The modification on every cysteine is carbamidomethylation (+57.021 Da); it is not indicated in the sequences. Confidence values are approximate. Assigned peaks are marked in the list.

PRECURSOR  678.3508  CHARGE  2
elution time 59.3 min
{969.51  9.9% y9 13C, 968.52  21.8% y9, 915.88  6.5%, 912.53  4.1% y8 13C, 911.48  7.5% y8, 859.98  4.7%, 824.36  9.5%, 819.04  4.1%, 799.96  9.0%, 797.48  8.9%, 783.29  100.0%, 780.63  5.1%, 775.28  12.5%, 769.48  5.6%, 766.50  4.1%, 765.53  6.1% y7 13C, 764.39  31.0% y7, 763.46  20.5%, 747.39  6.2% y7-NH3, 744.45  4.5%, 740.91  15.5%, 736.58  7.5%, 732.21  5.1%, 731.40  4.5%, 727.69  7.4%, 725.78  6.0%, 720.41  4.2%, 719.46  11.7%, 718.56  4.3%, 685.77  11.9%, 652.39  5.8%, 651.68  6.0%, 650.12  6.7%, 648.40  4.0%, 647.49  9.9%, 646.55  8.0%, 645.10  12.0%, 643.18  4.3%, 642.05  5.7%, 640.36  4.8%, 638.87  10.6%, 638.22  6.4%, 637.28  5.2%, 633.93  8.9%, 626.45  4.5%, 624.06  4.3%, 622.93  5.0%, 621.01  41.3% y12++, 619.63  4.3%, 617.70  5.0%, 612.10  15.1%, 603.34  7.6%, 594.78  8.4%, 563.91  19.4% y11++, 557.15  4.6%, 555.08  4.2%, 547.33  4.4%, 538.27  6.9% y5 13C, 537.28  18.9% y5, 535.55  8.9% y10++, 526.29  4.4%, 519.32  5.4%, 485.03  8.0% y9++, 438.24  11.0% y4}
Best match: DNGTGFVKVGYAK
Certainty: 0.99
Alternative assignments: none
Mods: none
Calculated mass: 1354.6881 Da
Explained intensity: 31%
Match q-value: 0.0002
Source protein: Actin-related protein 2 (arp2, Q9UUJ1)
Location: 9-21
Species: Schizosaccharomyces pombe
Precursor neutral mass: 1354.687 Da

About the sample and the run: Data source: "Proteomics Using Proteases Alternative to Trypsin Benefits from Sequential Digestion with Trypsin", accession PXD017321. Source species: Schizosaccharomyces pombe OY26. Recorded for this sample: strain: oy26; material: whole cell lysate; extract: in-gel digest with AspN. The protein sample was treated with Asp-N for digestion. Fragmentation by CID; spectra measured on LTQ Orbitrap Elite. MS2 resolution: low (0.5 m/z tolerance).